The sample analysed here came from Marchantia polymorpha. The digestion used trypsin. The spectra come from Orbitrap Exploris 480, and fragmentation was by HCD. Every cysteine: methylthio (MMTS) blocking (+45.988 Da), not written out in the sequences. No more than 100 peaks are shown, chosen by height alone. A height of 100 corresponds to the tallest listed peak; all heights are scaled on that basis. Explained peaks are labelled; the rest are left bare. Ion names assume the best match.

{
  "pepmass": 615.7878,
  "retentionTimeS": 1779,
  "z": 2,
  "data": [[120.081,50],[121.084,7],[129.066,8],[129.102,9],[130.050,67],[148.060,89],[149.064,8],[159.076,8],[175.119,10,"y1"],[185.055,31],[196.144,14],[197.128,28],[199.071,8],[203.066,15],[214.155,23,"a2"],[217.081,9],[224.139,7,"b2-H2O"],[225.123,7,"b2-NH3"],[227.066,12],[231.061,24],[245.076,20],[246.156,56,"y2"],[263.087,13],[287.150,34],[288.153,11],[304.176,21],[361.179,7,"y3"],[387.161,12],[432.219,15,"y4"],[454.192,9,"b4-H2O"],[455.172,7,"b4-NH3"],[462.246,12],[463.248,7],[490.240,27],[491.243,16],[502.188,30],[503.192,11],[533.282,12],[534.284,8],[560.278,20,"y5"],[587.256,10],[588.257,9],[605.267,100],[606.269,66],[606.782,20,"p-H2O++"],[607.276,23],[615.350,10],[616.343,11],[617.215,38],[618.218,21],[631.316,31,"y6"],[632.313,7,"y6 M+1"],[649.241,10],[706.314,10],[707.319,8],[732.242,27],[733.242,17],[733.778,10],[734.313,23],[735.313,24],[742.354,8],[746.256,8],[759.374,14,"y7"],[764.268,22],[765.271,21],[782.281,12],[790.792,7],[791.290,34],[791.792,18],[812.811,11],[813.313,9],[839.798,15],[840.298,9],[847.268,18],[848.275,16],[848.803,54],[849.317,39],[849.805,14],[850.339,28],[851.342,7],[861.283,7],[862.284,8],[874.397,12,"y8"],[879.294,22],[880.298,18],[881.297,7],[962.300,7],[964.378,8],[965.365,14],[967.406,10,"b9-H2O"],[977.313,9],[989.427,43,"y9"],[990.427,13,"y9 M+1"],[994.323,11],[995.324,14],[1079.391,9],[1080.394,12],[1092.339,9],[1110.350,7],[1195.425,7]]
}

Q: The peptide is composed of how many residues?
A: 11 residues in total.

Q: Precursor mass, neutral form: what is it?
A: 1229.561 Da, obtained as 2 × (m/z − 1.00728).

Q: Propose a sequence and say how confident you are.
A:
* QLDDQAQADAR [99%]
Probable co-eluting peptide: FRGEDEDDDDRDDDE/3 at m/z 614.89, with 148.060 -> y1, 263.087 -> y2, 304.176 -> b2, 490.240 -> b4, 605.267 -> b5, 649.241 -> y5, 734.313 -> b6, 764.268 -> y6, 879.294 -> y7, 994.323 -> y8, 1079.391 -> b9